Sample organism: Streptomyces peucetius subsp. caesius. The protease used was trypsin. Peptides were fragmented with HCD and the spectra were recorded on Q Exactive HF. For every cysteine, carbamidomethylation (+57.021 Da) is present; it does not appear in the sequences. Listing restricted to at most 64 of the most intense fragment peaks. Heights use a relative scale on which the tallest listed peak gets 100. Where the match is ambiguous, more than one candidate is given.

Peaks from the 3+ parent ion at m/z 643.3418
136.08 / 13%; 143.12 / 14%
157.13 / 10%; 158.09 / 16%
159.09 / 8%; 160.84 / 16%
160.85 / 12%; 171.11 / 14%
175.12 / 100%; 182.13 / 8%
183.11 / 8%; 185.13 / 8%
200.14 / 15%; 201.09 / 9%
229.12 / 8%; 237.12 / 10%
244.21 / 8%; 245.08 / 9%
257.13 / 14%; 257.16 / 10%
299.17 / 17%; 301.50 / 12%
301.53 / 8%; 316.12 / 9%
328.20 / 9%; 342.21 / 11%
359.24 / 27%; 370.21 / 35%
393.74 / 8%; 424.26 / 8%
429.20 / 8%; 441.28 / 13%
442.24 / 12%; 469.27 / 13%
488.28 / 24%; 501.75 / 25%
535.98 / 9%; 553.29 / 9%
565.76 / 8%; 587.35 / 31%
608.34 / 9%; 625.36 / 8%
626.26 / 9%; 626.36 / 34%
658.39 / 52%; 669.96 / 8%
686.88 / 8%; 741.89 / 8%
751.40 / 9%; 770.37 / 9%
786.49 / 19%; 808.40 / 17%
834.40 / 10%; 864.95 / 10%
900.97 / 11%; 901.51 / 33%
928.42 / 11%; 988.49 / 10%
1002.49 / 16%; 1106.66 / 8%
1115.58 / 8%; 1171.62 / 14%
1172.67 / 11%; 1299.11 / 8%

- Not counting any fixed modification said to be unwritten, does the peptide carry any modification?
  Negative.

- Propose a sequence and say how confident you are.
  KALDEAEGNVDKAVEALR - 0.99

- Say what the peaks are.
  internal AV-CO (143.12); internal AL-CO (157.13); y1-NH3+ (158.09); internal AV (171.11); y1+ (175.12); b2-H2O+ (182.13); b2-NH3+ (183.11); internal AL (185.13); b2+ (200.14); internal EA (201.09); internal LD (229.12); internal DE (245.08); internal DEA (316.12); y3-NH3+ (342.21); y3+ (359.24); y7++ (393.74); y4+ (488.28); y5+ (587.35); y6+ (658.39); y14-H2O++ (741.89); y7+ (786.49); y15++ (808.40); y16++ (864.95); y8+ (901.51)

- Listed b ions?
  b2.

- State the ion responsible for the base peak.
  m/z 175.12 = y1+; the last residue (R), charge 1+.

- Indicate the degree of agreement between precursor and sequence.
  With a calculated m/z of 643.3410, the error comes to +1.3 ppm.